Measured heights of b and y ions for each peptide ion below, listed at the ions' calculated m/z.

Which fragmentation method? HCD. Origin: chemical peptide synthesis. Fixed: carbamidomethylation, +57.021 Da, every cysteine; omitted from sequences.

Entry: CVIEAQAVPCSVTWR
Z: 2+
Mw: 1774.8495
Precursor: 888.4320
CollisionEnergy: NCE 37
mz: [175.119, 260.106, 373.190, 462.246, 502.233, 905.430, 1004.498, 1075.535, 1274.631, 1403.674]
intensity: [25, 55, 10, 8, 8, 100, 10, 22, 11, 12]
annotation: ["y1", "b2", "b3", "y3", "b4", "y7", "y8", "y9", "y11", "y12"]

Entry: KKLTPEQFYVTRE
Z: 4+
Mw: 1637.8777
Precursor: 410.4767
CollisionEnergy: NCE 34
mz: [129.102, 148.060, 203.108, 236.168, 252.642, 257.197, 284.694, 304.162, 349.216, 370.281, 405.209, 413.245, 471.329, 486.779, 504.278, 568.311, 667.341, 697.424, 814.409, 825.483, 972.551]
intensity: [43, 11, 1, 1, 3, 2, 1, 6, 9, 2, 89, 23, 6, 10, 100, 1, 16, 4, 1, 8, 3]
annotation: ["b2 2+", "y1", "y3 2+", "b4 2+", "y4 2+", "b2", "b5 2+", "y2", "b6 2+", "b3", "y3", "b7 2+", "b4", "b8 2+", "y4", "b9 2+", "y5", "b6", "y6", "b7", "b8"]

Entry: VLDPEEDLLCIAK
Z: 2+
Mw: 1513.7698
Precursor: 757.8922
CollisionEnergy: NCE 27
mz: [147.113, 213.160, 218.150, 328.187, 331.234, 425.239, 491.265, 545.776, 554.282, 594.302, 604.349, 651.816, 683.325, 708.358, 717.433, 798.352, 832.460, 911.436, 961.502, 1024.520, 1090.545, 1184.550, 1187.598, 1297.634, 1302.625, 1415.709]
intensity: [3, 23, 6, 28, 3, 1, 10, 1, 1, 100, 6, 32, 2, 1, 6, 1, 10, 2, 15, 1, 8, 1, 56, 1, 40, 2]
annotation: ["y1", "b2", "y2", "b3", "y3", "b4", "y4", "y9 2+", "b5", "y10 2+", "y5", "y11 2+", "b6", "y12 2+", "y6", "b7", "y7", "b8", "y8", "b9", "y9", "b10", "y10", "b11", "y11", "y12"]

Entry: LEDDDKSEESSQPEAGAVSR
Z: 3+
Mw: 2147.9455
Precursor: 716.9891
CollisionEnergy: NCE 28
mz: [175.119, 243.134, 262.151, 358.161, 361.219, 393.709, 432.257, 457.738, 466.696, 473.188, 489.278, 531.217, 544.770, 560.315, 574.733, 588.215, 618.249, 682.278, 689.358, 717.329, 730.805, 781.376, 786.410, 795.326, 803.342, 830.845, 838.890, 896.403, 914.469, 932.384, 953.917, 1018.438, 1061.427, 1088.533, 1148.459, 1235.491, 1363.550]
intensity: [1, 16, 2, 3, 2, 63, 2, 1, 1, 1, 13, 2, 1, 16, 5, 2, 5, 8, 8, 11, 1, 1, 100, 1, 1, 1, 1, 1, 3, 3, 8, 2, 6, 1, 4, 4, 10]
annotation: ["y1", "b2", "y2", "b3", "y3", "y8 2+", "y4", "y9 2+", "b8 2+", "b4", "y5", "b9 2+", "y11 2+", "y6", "b10 2+", "b5", "b11 2+", "b12 2+", "y7", "y14 2+", "b13 2+", "y15 2+", "y8", "b14 2+", "b7", "b15 2+", "y16 2+", "y17 2+", "y9", "b8", "y18 2+", "y19 2+", "b9", "y11", "b10", "b11", "b12"]

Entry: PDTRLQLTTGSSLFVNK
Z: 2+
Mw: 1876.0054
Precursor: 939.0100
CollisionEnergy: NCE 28
mz: [147.113, 261.156, 360.224, 507.293, 585.809, 629.325, 685.867, 759.402, 824.462, 832.970, 865.957, 925.510, 952.510, 1026.558, 1053.557, 1170.611, 1257.643, 1370.727, 1517.796, 1616.864]
intensity: [10, 45, 19, 16, 4, 9, 12, 9, 13, 100, 10, 7, 5, 5, 6, 5, 5, 18, 16, 17]
annotation: ["y1", "y2", "y3", "y4", "b11 2+", "b12 2+", "b13 2+", "b14 2+", "b7", "y15 2+", "b16 2+", "b8", "y9", "b9", "y10", "b11", "b12", "b13", "b14", "b15"]

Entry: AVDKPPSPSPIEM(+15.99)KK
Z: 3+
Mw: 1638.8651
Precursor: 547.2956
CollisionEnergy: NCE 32
mz: [147.113, 171.113, 275.208, 286.140, 304.674, 348.190, 381.215, 396.716, 414.235, 422.243, 424.731, 440.232, 473.257, 511.287, 516.773, 551.286, 565.300, 608.340, 613.826, 664.370, 677.874, 695.372, 735.387, 761.423, 784.921, 848.455, 879.457, 945.507, 1032.539, 1129.592, 1226.645]
intensity: [7, 28, 3, 5, 3, 1, 48, 4, 4, 7, 3, 1, 17, 6, 2, 11, 5, 1, 100, 9, 11, 25, 37, 61, 6, 13, 10, 11, 2, 6, 4]
annotation: ["y1", "b2", "y2", "b3", "b6 2+", "b7 2+", "y6 2+", "b8 2+", "b4", "y3", "y7 2+", "b9 2+", "y8 2+", "b5", "y9 2+", "y4", "y10 2+", "b6", "y11 2+", "y5", "y12 2+", "b7", "y13 2+", "y6", "y14 2+", "y7", "b9", "y8", "y9", "y10", "y11"]

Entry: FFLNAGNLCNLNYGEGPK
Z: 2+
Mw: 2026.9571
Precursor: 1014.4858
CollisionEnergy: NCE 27
mz: [244.166, 295.144, 301.187, 408.228, 430.230, 487.251, 522.271, 593.308, 650.314, 650.330, 718.335, 753.854, 764.357, 764.373, 810.875, 867.417, 877.441, 877.457, 991.484, 1151.515, 1151.530, 1264.599, 1264.614, 1378.642, 1378.657, 1435.663, 1506.701, 1620.744, 1733.828]
intensity: [15, 100, 48, 21, 11, 56, 19, 31, 46, 46, 4, 7, 69, 69, 8, 17, 43, 43, 51, 100, 100, 53, 53, 28, 28, 81, 34, 24, 5]
annotation: ["y2", "b2", "y3", "b3", "y4", "y5", "b4", "b5", "y6", "b6", "y13 2+", "y14 2+", "y7", "b7", "y15 2+", "y16 2+", "y8", "b8", "y9", "y10", "b10", "y11", "b11", "y12", "b12", "y13", "y14", "y15", "y16"]

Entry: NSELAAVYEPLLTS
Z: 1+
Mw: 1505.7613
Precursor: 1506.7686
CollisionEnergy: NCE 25
mz: [202.082, 320.182, 331.125, 444.209, 515.246, 530.318, 586.283, 659.361, 685.352, 822.424, 848.415, 921.493, 977.457, 992.530, 1074.510, 1187.594, 1300.678, 1401.726]
intensity: [4, 3, 7, 12, 24, 91, 75, 23, 98, 23, 46, 9, 100, 5, 5, 15, 22, 13]
annotation: ["b2", "y3", "b3", "b4", "b5", "y5", "b6", "y6", "b7", "y7", "b8", "y8", "b9", "y9", "b10", "b11", "b12", "b13"]

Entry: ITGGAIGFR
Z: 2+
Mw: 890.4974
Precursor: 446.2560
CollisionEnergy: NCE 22
mz: [175.119, 215.139, 272.160, 322.187, 329.182, 339.190, 379.209, 389.714, 400.219, 492.293, 513.303, 563.330, 620.352, 677.373, 778.421]
intensity: [1, 36, 1, 1, 1, 1, 9, 9, 4, 8, 2, 3, 7, 100, 47]
annotation: ["y1", "b2", "b3", "y2", "b4", "y7 2+", "y3", "y8 2+", "b5", "y4", "b6", "y5", "y6", "y7", "y8"]

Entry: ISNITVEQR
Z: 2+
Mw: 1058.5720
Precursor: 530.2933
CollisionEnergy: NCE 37
mz: [175.119, 201.123, 266.148, 303.178, 315.166, 316.672, 373.214, 428.250, 432.220, 529.298, 531.289, 632.336, 745.420, 859.463, 946.495]
intensity: [16, 17, 1, 42, 19, 1, 1, 2, 15, 1, 28, 100, 22, 28, 38]
annotation: ["y1", "b2", "y4 2+", "y2", "b3", "y5 2+", "y6 2+", "b4", "y3", "b5", "y4", "y5", "y6", "y7", "y8"]